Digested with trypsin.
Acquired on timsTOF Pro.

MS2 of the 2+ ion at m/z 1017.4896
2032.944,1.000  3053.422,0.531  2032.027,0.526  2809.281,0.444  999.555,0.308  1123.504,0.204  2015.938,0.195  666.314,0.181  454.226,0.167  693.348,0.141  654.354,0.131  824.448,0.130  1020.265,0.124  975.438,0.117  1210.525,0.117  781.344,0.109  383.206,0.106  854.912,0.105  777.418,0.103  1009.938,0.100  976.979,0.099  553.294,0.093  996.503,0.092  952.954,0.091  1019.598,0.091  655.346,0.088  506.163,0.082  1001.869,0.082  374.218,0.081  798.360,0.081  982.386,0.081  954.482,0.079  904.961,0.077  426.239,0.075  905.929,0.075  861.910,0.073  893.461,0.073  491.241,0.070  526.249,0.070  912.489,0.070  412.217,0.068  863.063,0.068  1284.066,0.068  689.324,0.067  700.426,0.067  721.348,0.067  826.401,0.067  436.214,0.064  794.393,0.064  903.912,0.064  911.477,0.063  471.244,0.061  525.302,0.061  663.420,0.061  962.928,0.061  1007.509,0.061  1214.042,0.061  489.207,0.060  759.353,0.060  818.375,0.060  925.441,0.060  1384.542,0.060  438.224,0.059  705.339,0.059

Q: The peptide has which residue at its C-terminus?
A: R, that is, arginine.

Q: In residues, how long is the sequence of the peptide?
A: 19 residues long.

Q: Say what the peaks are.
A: 374.218 [y3] | 666.314 [y5] | 781.344 [y6] | 1123.504 [y9] | 1210.525 [y10] | 826.401 [y15++] | 454.226 [b5] | 553.294 [b6] | 654.354 [b7] | 824.448 [b9] | 911.477 [b10] | 952.954 [y18-H2O++] | 436.214 [b5-H2O] | 693.348 [b8-H2O] | 893.461 [b10-H2O] | 1007.509 [b11-H2O] | 525.302 [a6]

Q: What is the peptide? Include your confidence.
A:
1. (pyro)-QLASAVTGLSNVEDEYAQR [0.99]

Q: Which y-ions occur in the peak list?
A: y3, y5, y6, y9, y10 and y15.

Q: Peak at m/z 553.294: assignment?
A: m/z 553.294 = b6; the first 6 residues (QLASAV), charge 1+.